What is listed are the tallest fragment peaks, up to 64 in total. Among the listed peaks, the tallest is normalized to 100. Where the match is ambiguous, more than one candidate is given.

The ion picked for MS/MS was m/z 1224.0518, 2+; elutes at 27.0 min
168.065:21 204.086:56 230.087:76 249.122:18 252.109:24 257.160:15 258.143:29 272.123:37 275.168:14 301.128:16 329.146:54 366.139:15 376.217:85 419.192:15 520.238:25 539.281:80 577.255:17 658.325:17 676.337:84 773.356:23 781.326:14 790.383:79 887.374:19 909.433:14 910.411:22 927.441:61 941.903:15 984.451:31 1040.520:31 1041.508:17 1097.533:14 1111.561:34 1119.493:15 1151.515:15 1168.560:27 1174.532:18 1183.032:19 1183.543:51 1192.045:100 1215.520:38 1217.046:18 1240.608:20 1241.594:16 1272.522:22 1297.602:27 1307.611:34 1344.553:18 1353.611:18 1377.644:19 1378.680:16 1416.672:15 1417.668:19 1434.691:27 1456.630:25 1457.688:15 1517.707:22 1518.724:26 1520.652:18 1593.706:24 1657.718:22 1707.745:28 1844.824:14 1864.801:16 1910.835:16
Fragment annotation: 275.168 [y2]; 376.217 [y3]; 539.281 [y4]; 676.337 [y5]; 790.383 [y6]; 927.441 [y7]; 1040.520 [y8]; 1111.561 [y9]; 1240.608 [y10]; 1434.691 [y11]; 272.123 [b3]; 419.192 [b4]; 520.238 [b5]; 1520.652 [b13]; 1657.718 [b14]; 257.160 [y2-H2O]; 258.143 [y2-NH3]; 658.325 [y5-H2O]; 773.356 [y6-NH3]; 909.433 [y7-H2O]; 910.411 [y7-NH3]; 1416.672 [y11-H2O]; 1417.668 [y11-NH3]; 1910.835 [y15-NH3]; 1272.522 [b11-CH4SO]; 1593.706 [b14-CH4SO]; 1707.745 [b15-CH4SO]; 1192.045 [parent-CH4SO++]; 1215.520 [parent-NH3++]; 249.122 [internal FT]; 252.109 [internal HN]; 301.128 [internal HY]
Match: GDVFTC(+57.02)SVM(+15.99)H(+57.02)EALHNHYTQK
Probability: 70%
Next best: another sequence or form (30%)
Measured neutral mass: 2446.089 Da

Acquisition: Taxon: Mus musculus. Sample details: extract: anti-Kv1.2 immunoprecipitate (CHAPS-solubilised). Protease: trypsin. The peptides were measured on Q Exactive.